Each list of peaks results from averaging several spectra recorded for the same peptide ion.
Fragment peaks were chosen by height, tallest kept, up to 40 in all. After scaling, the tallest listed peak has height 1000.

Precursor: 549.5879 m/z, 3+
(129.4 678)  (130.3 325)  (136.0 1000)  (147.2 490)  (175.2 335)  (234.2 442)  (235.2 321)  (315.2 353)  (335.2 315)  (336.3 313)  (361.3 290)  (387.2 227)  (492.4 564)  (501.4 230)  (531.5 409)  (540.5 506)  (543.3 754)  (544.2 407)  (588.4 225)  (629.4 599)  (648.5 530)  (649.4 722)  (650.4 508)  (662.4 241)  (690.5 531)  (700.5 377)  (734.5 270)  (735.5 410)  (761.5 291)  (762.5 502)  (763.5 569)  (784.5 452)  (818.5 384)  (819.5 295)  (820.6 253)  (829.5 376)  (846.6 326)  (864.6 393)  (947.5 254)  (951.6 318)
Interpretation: ERDAAFQEAHMWR
Confidence: very high
Other candidates: -
Modifications: none | Calculated mass: 1645.7420 Da | Share of listed intensity explained: 31%
Assignments: 175.2 (y(1)) | 361.3 (y(2)) | 492.4 (y(3)) | 629.4 (y(4)) | 315.2 (y(4) 2+) | 700.5 (y(5)) | 829.5 (y(6)) | 588.4 (y(9) 2+) | 543.3 (b(5)) | 690.5 (b(6)) | 818.5 (b(7)) | 947.5 (b(8)) | 662.4 (a(6))

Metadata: In terms of species, the sample is from Zea mays. Fragmentation = HCD. MS2 resolution: low (0.5 m/z tolerance).